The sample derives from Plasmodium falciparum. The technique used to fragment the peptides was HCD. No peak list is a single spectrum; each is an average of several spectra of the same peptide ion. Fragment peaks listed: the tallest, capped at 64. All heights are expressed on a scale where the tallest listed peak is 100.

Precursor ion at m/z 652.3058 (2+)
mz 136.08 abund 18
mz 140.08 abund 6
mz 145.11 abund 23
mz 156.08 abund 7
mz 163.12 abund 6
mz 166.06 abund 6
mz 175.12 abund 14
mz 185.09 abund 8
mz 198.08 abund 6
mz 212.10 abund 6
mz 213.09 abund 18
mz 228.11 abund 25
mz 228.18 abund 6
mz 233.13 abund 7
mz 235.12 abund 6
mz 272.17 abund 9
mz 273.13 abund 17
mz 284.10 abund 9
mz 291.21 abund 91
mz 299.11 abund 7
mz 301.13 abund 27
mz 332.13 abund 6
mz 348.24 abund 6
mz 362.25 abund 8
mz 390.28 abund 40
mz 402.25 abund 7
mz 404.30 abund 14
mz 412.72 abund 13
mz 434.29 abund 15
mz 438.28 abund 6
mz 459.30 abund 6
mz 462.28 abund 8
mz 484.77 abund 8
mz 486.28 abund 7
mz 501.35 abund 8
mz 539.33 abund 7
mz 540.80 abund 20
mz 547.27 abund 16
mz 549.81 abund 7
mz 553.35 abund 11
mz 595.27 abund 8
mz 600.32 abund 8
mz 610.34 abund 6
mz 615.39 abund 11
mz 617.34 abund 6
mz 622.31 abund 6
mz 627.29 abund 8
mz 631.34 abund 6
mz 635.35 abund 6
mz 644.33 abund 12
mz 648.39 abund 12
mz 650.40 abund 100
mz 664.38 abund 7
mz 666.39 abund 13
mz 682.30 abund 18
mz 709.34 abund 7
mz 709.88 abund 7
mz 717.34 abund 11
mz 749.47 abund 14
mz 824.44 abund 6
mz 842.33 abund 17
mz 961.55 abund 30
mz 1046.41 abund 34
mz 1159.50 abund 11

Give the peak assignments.
- 175.12: y1
- 272.17: y2
- 595.27: y4
- 682.30: y5
- 842.33: y6
- 1046.41: y8
- 462.28: b3
- 622.31: b4
- 709.34: b5
- 434.29: a3
- 136.08: immonium Y
- 145.11: whole tag

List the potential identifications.
[iTRAQ4plex]-IGFC[Carbamidomethyl]SYC[Carbamidomethyl]PR
ID confidence: very high

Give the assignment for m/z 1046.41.
For m/z 1046.41, the assignment is y8: the last 8 residues (GFCSYCPR), charge 1+.

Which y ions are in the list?
y1, y2, y4, y5, y6 and y8.